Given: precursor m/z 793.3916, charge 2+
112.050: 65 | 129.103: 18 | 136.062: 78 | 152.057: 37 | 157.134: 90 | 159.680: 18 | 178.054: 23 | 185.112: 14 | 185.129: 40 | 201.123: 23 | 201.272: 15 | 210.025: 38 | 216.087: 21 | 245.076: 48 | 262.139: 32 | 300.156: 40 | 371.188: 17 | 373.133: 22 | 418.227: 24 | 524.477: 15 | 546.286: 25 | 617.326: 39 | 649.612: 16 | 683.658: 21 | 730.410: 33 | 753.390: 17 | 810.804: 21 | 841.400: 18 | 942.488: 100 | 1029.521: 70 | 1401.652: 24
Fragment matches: 262.139 [y2 +DK] | 418.227 [y4 +GV] | 546.286 [y5 +Q] | 617.326 [y6 +A] | 730.410 [y7 +I] | 942.488 [y9 +PD] | 1029.521 [y10 +S] | 1401.652 [y13 +DEQ] | 185.129 [b2 +AI] | 300.156 [b3 +D] | 129.103 [y1-H2O] | 157.134 [a2] | 245.076 [int. DE] | 373.133 [int. DEQ]
Proposed peptide: AIDEQSPDIAQGVDK, 0.99
Modified residues: none
Formula: C66H108N18O27
Calculated mass: 1584.7631 Da
Mass error: +3.5 ppm
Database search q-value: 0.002
Measured neutral mass: 1584.769 Da

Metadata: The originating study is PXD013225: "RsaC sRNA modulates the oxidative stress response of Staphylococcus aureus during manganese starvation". Taxon: Staphylococcus aureus. Recorded for this sample: material: cytoplasmic proteins; method: label-free nanoLC-MS/MS. Peptides were produced with trypsin as the protease.